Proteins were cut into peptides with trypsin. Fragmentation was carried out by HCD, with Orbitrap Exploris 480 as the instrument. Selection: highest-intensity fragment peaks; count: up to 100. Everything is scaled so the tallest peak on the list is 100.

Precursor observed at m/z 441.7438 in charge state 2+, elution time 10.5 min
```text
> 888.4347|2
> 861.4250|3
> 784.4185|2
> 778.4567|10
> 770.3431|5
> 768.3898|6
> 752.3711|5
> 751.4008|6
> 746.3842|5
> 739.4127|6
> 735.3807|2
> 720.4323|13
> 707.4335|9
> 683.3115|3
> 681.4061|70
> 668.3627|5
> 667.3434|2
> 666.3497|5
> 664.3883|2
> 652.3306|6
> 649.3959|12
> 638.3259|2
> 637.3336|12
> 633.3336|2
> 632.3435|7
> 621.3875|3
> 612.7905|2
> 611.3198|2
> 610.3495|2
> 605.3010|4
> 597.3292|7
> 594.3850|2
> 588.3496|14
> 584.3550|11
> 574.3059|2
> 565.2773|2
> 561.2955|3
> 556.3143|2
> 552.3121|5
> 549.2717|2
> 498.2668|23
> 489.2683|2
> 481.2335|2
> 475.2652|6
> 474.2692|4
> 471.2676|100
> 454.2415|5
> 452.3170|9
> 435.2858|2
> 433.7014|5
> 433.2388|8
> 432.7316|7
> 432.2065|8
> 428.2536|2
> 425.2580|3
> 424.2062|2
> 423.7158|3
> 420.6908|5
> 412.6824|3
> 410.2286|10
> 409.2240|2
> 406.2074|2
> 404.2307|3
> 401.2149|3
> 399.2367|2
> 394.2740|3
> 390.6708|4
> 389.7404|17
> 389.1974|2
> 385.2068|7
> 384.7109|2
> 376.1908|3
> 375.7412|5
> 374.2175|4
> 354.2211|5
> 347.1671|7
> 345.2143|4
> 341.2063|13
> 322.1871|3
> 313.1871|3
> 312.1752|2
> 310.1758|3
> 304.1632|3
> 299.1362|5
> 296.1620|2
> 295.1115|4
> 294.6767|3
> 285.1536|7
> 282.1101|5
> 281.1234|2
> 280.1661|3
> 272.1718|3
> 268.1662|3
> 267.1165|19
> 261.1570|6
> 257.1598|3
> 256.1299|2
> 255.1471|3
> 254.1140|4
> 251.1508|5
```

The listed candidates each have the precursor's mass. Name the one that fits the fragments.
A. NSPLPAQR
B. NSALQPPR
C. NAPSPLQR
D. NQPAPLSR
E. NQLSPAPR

A, namely NSPLPAQR. Ion types: b and y; matched: 6 for A, 4 for B, 1 for C, 0 for D and 2 for E.

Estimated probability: 0.95
Marked peaks:
471.2676	y4
681.4061	y6
341.2063	y6^2
584.3550	y5
751.4008	y7-17
299.1362	b3
282.1101	b3-17
454.2415	y4-17
374.2175	y3
281.1234	b3-18
664.3883	y6-17